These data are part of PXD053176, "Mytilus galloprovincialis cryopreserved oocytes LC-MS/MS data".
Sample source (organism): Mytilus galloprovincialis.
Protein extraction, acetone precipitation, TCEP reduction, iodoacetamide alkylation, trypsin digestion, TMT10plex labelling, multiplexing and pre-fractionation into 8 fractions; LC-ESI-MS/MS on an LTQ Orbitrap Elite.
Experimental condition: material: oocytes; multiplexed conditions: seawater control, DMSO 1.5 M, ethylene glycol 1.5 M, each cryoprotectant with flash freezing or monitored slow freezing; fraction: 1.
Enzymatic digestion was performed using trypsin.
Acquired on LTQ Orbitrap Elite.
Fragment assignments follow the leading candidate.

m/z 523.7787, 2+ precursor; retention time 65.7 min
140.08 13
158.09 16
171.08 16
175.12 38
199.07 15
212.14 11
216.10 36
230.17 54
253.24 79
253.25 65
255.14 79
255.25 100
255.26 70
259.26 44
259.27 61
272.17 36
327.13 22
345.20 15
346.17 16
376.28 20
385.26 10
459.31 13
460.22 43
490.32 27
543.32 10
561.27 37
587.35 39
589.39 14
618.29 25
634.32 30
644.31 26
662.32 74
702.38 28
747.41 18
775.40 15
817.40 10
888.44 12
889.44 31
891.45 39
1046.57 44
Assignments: {"255.14": "y2-NH3", "662.32": "b4", "230.17": "intact tag", "1046.57": "precursor", "460.22": "b2", "587.35": "y5", "175.12": "y1", "561.27": "b3", "272.17": "y2", "634.32": "a4", "702.38": "y6", "644.31": "b4-H2O", "747.41": "a5", "158.09": "y1-NH3", "775.40": "b5", "345.20": "b1", "385.26": "y3"}
Interpretation: [+229.1629]-DDTTLPR, probable
Formula: C41[13C]4H76N11[15N]O16; Matched intensity: 45%; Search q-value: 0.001; Precursor neutral mass: 1045.543 Da; Order not fixed by the main ion series: none